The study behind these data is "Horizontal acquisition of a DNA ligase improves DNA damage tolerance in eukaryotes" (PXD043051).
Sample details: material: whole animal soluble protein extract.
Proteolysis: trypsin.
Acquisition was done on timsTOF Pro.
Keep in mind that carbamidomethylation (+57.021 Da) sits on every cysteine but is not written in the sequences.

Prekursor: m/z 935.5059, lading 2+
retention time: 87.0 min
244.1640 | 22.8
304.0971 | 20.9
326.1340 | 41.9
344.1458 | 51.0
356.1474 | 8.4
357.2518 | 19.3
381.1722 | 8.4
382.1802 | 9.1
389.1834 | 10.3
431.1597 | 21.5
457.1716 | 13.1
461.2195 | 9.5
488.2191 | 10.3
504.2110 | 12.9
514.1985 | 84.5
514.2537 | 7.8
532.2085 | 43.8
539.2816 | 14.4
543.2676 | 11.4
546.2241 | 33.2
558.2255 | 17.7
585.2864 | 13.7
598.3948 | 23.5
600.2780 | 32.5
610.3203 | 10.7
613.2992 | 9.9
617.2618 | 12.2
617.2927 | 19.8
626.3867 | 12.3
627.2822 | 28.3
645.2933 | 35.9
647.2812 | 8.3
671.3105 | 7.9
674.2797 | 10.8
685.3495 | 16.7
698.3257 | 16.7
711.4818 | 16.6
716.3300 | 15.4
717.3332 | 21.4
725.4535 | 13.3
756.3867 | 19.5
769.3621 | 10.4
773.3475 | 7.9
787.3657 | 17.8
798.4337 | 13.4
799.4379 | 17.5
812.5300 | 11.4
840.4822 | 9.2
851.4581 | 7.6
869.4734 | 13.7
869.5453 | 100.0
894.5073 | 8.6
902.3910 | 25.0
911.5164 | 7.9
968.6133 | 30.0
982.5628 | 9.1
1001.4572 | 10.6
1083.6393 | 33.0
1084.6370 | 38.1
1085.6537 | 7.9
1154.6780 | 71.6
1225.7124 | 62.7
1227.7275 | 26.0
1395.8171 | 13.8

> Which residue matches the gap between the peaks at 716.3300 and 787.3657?
Between the peaks lies a gap of 71.0357, matching alanine (A), for which the residue mass is 71.0371.

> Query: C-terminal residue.
K (lysine).

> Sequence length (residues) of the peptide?
The peptide has 18 residues.

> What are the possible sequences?
1. EVDMGLAADVGTLQILPK (prob. 0.99)

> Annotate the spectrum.
244.1640 (y2) | 357.2518 (y3) | 598.3948 (y5) | 711.4818 (y6) | 812.5300 (y7) | 869.5453 (y8) | 968.6133 (y9) | 1083.6393 (y10) | 1154.6780 (y11) | 1225.7124 (y12) | 1395.8171 (y14) | 344.1458 (b3) | 532.2085 (b5) | 645.2933 (b6) | 716.3300 (b7) | 787.3657 (b8) | 902.3910 (b9) | 1001.4572 (b10) | 326.1340 (b3-H2O) | 457.1716 (b4-H2O) | 514.1985 (b5-H2O) | 627.2822 (b6-H2O) | 698.3257 (b7-H2O) | 769.3621 (b8-H2O) | 504.2110 (a5) | 617.2927 (a6) | 304.0971 (int(DMG)) | 1084.6370 (y10 M+1)